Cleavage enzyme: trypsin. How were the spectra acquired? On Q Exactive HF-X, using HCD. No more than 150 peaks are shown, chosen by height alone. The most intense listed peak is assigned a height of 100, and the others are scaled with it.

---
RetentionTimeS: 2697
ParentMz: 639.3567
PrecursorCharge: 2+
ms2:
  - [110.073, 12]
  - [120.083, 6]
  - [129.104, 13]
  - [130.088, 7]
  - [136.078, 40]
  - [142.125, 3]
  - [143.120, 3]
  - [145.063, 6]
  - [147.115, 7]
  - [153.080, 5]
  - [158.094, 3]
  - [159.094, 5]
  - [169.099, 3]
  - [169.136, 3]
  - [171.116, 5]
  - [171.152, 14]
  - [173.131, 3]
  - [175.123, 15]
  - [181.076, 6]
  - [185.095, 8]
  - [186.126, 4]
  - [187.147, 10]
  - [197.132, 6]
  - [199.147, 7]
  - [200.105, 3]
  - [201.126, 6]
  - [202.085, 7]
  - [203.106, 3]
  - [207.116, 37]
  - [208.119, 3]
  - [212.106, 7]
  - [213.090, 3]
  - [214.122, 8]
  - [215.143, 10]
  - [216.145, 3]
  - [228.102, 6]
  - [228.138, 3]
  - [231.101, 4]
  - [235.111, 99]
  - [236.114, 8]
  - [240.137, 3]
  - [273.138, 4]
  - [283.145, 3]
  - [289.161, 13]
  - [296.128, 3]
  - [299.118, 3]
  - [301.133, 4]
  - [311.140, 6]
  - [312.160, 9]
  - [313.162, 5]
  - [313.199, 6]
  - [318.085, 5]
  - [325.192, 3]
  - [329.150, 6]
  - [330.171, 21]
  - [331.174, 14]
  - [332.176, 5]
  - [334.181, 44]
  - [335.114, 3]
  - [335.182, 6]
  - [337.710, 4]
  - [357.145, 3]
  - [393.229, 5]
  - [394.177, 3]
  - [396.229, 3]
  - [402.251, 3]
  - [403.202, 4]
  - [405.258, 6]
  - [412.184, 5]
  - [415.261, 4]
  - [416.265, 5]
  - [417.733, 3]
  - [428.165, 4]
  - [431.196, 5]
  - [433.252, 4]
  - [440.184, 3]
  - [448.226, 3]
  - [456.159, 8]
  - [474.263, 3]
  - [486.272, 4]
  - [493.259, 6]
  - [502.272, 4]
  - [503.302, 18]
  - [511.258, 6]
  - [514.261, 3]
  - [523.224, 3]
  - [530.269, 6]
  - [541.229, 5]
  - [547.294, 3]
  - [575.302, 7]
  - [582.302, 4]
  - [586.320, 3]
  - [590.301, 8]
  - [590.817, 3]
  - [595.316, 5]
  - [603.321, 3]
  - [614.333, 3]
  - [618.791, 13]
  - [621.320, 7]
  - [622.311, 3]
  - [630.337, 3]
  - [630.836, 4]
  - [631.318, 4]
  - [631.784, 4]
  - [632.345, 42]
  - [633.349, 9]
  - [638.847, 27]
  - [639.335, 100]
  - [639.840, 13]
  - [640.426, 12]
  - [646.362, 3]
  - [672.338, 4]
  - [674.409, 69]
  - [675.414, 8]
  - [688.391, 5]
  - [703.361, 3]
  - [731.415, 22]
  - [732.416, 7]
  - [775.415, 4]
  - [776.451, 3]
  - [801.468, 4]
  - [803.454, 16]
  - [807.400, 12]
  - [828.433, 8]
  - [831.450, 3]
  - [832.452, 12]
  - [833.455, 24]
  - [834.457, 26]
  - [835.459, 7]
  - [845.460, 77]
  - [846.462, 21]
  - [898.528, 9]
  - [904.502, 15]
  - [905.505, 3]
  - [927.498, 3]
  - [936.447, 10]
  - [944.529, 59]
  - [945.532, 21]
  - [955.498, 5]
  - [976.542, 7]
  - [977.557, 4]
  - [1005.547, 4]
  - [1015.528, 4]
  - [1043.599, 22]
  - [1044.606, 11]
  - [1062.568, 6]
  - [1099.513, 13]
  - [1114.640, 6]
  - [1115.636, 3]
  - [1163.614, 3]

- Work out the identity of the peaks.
  136.08  imm Y
143.12  int. AV-CO
158.09  y1-NH3
171.12  int. AV
171.15  int. VV-CO
175.12  y1
186.13  int. VN-CO
187.15  int. TL-CO
197.13  int. TL-H2O
199.15  int. VV
203.11  int. ET-CO
207.12  a2
208.12  a2 M+1
213.09  int. ET-H2O
214.12  int. VN
215.14  int. TL
216.15  int. TL M+1
228.14  int. LN
231.10  int. ET
235.11  b2
236.11  b2 M+1
312.16  int. VET-H2O
330.17  int. VET
334.18  b3
335.18  b3 M+1
402.25  y3
405.26  a4
433.25  b4
486.27  y4-NH3
503.30  y4
530.27  b5-NH3
547.29  b5
614.33  y5-H2O
630.84  precursor-NH3(2+)
632.35  y5
633.35  y5 M+1
646.36  b6
731.42  y6
732.42  y6 M+1
775.42  b7
828.43  y7-NH3
845.46  y7
846.46  y7 M+1
927.50  y8-NH3
944.53  y8
945.53  y8 M+1
1043.60  y9
1044.61  y9 M+1
1114.64  y10
1115.64  y10 M+1

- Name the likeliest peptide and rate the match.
  YAVVNVETLNR
Certainty: 0.99
Next best: none

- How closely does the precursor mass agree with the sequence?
  Since the calculated m/z is 639.3461, the error works out to +16.7 ppm.